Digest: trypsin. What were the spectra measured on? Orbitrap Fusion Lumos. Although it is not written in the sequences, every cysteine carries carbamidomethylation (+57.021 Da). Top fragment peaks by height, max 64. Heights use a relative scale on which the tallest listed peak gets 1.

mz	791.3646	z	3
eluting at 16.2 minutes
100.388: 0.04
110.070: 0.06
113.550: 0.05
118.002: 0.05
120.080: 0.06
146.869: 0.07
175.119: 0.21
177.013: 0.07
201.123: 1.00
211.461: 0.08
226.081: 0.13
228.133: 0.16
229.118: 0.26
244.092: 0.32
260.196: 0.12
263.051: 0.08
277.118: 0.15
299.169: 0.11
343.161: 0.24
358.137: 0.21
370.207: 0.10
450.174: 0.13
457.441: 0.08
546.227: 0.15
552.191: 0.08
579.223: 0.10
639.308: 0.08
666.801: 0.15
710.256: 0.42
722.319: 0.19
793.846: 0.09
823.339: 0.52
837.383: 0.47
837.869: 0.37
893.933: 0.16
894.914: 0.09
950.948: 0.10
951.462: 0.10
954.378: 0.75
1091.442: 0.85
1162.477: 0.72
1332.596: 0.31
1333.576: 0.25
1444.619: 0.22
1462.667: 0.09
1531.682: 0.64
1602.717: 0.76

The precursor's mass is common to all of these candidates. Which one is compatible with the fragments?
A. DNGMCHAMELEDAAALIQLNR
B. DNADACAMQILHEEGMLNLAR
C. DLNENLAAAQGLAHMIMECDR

Selected: C, DLNENLAAAQGLAHMIMECDR. Tally of matched b and y ions: 1 for A, 1 for B and 18 for C.

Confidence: near certain, 99%
Peak identities:
175.119,y1
450.174,y3
579.223,y4
710.256,y5
823.339,y6
954.378,y7
1091.442,y8
546.227,y8++
1162.477,y9
1332.596,y11
666.801,y11++
1531.682,y13
1602.717,y14
837.383,y15++
893.933,y16++
950.948,y17++
229.118,b2
343.161,b3
722.319,y12-NH3++
201.123,a2
226.081,internal-NE-H2O
228.133,internal-LN
244.092,internal-NE
299.169,internal-NLA
358.137,internal-NEN
370.207,internal-NLAA
110.070,imm(H)